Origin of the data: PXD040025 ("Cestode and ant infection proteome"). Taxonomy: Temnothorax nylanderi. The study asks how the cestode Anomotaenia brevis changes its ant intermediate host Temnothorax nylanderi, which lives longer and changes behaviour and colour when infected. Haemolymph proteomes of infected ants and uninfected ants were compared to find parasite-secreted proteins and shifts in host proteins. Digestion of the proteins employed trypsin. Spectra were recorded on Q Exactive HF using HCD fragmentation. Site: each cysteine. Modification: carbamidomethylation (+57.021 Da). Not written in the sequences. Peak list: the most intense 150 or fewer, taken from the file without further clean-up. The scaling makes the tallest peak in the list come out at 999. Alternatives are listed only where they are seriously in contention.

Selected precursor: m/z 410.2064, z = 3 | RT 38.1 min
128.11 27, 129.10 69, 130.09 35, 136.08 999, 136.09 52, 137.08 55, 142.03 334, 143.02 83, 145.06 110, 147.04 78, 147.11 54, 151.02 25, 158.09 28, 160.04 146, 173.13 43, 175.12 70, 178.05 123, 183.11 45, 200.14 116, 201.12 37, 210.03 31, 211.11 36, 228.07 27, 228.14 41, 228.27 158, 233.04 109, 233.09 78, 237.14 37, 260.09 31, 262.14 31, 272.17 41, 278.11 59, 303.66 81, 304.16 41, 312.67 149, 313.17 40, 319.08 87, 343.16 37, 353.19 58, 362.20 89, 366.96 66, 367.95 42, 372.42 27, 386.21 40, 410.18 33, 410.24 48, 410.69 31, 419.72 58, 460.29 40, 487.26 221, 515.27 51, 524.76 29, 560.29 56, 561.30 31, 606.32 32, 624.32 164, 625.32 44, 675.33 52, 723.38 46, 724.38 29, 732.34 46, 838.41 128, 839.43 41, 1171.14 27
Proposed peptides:
1. YNIDVHTNPR - high, 99%
Mods: none; Molecular formula: C53H81N17O17; Calculated mass: 1227.5996 Da; Precursor error: -1.8 ppm; Share of listed intensity explained: 51%; Backbone bonds with an ion: 8 of 9; Source protein: Heat shock 70 kDa protein 4L (DBV15_04389, A0A4S2KFE1); Residues: 255-264; Measured neutral mass: 1227.597 Da
Fragment assignments:
m/z 175.12: y1
m/z 272.17: y2
m/z 386.21: y3
m/z 487.26: y4
m/z 624.32: y5
m/z 312.67: y5^2+
m/z 723.38: y6
m/z 362.20: y6^2+
m/z 838.41: y7
m/z 419.72: y7^2+
m/z 278.11: b2
m/z 158.09: y1-NH3
m/z 303.66: y5-H2O^2+
m/z 353.19: y6-H2O^2+
m/z 524.76: y9-NH3^2+
m/z 200.14: internal NI-CO
m/z 228.14: internal NI
m/z 343.16: internal NID
m/z 136.08: imm(Y)
m/z 137.08: imm(Y) iso1
m/z 304.16: y5-H2O^2+ iso1
m/z 313.17: y5^2+ iso1
m/z 625.32: y5 iso1
m/z 724.38: y6 iso1